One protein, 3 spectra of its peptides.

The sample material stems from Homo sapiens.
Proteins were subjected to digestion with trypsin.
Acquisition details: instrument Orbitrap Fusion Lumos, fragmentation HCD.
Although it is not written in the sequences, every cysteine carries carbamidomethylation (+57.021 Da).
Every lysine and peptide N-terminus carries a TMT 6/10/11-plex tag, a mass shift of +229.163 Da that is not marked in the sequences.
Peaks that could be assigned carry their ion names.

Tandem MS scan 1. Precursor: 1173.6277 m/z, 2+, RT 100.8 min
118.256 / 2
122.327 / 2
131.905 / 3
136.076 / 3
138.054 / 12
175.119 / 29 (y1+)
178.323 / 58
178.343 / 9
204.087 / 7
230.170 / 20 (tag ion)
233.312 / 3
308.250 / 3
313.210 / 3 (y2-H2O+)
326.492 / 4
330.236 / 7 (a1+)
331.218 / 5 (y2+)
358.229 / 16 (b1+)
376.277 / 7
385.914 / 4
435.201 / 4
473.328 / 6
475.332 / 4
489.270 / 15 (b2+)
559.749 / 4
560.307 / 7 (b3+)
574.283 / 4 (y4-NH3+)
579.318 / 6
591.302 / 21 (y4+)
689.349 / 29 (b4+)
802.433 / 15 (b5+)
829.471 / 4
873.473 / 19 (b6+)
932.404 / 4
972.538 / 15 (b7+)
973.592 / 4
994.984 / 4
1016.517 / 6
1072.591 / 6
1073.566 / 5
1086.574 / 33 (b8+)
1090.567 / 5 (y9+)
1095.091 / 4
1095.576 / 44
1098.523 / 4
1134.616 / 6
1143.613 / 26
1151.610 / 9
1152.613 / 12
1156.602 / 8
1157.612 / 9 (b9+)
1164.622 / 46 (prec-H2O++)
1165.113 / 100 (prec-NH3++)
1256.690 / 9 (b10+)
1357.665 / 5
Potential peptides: {"QMAEIAVNAVLTVADMERR": 0.99}

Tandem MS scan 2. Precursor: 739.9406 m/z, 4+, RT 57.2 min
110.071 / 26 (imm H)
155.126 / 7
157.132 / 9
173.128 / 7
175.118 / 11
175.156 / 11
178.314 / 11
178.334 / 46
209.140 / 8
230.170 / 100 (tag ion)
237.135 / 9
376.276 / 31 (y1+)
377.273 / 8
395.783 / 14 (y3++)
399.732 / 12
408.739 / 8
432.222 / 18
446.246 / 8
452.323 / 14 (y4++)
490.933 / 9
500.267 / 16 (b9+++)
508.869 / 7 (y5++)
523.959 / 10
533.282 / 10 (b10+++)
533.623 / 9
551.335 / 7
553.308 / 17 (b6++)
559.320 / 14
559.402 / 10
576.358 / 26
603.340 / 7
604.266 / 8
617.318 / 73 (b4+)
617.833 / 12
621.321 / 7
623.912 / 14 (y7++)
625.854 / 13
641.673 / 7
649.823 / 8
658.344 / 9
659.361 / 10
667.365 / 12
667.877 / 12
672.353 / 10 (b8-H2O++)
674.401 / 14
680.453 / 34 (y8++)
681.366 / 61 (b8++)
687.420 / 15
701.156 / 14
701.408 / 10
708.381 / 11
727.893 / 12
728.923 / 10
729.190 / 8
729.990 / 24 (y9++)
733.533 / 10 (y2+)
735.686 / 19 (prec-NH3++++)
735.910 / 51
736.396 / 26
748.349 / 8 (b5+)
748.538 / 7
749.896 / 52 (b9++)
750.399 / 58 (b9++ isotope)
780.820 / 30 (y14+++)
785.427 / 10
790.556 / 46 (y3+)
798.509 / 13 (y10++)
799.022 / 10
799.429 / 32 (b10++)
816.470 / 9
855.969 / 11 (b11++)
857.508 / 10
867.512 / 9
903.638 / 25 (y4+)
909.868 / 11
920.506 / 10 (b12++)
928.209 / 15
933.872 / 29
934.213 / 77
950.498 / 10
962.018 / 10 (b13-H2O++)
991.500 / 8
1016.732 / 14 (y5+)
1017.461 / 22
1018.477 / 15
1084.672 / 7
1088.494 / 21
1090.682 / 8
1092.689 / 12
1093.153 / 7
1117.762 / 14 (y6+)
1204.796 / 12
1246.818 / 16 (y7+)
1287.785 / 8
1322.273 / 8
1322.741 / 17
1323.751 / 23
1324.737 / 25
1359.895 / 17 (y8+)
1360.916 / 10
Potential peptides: {"GTNDMKQQHVIETLIGKK": 0.99}

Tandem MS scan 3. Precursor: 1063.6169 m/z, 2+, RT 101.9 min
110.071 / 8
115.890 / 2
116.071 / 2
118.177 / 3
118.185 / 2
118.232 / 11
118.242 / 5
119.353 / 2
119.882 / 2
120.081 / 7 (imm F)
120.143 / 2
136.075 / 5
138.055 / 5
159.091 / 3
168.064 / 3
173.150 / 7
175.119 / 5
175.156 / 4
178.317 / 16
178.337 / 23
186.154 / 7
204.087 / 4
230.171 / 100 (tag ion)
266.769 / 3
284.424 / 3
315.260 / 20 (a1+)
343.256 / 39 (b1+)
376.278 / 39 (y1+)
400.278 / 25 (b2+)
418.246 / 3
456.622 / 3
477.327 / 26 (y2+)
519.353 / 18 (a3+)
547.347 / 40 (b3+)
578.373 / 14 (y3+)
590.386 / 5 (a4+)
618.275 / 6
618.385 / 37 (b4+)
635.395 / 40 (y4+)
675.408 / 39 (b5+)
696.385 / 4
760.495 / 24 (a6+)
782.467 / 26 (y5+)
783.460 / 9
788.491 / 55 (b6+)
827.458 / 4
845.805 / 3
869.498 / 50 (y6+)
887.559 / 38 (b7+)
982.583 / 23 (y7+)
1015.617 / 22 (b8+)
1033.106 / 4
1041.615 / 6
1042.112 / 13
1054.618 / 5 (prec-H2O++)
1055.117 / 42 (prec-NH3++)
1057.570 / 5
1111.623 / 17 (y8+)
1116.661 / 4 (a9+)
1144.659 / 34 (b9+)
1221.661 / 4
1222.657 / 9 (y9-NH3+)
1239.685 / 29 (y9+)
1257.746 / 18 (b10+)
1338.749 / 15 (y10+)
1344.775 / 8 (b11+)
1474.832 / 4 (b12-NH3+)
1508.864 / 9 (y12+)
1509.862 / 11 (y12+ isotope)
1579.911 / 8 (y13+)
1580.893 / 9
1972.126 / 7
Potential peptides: {"LGFAGLVQEISFGTTK": 0.99}

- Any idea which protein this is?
  T-complex protein 1 subunit epsilon (CCT5, P48643).

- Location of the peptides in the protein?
  QMAEIAVNAVLTVADMERR (184-202), LGFAGLVQEISFGTTK (353-368), GTNDMKQQHVIETLIGKK (497-514).

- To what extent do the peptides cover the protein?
  53 of 541 residues; coverage 10%.